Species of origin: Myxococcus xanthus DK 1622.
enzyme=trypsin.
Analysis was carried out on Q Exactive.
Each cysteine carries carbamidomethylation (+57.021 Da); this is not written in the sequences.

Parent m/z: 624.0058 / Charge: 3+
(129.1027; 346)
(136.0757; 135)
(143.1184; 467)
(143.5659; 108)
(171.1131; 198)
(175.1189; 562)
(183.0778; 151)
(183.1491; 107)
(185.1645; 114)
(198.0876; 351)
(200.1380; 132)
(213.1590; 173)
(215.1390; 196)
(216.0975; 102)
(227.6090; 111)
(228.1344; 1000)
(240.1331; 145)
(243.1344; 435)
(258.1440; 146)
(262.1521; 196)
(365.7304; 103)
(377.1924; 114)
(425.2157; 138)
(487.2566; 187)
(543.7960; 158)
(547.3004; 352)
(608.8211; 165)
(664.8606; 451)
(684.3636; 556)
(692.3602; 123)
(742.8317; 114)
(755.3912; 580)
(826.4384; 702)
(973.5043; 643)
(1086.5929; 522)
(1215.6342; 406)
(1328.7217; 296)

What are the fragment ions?
175.1189 is y1 +R; 377.1924 is y3 +MA; 547.3004 is y5 +GL; 684.3636 is y6 +H; 755.3912 is y7 +A; 826.4384 is y8 +A; 973.5043 is y9 +F; 487.2566 is y9 2+; 1086.5929 is y10 +L; 543.7960 is y10 2+; 1215.6342 is y11 +E; 1328.7217 is y12 +L; 664.8606 is y12 2+; 228.1344 is b3 +GGL; 425.2157 is b6-H2O; 200.1380 is a3; 143.1184 is internal GL-CO; 171.1131 is internal GL; 185.1645 is internal VL-CO; 198.0876 is internal GSA-H2O; 213.1590 is internal VL; 215.1390 is internal LE-CO; 216.0975 is internal GSA; 240.1331 is internal LGS-H2O; 243.1344 is internal LE; 258.1440 is internal LGS

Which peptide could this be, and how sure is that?
1. GGLGSAVLELFAAHGLMAR (very high, 99%)

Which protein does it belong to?
1-deoxy-D-xylulose-5-phosphate synthase (dxs, Q1D3G4), residues 522 to 540.

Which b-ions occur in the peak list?
b3.

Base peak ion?
The signal at m/z 228.1344 is annotated b3: the first 3 residues (GGL), charge 1+.

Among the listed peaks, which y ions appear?
y1, y3, y5, y6, y7, y8, y9, y10, y11 and y12.